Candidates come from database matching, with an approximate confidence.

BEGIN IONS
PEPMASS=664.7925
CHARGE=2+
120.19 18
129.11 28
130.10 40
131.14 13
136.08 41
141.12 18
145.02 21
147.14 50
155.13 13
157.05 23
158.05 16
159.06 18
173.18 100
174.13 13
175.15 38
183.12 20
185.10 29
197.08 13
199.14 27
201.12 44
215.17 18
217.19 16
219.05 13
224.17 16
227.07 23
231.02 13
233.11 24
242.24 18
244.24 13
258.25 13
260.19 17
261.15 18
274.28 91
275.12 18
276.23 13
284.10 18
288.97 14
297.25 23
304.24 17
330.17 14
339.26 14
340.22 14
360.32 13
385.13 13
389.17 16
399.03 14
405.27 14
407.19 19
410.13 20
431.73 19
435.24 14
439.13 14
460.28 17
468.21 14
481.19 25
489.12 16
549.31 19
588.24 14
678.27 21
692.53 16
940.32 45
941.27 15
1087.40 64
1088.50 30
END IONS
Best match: no confident match
Measured neutral mass: 1327.570 Da

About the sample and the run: The sample analysed here came from Mus musculus. Measured on Orbitrap Fusion Lumos. MS2 resolution: low (0.5 m/z tolerance).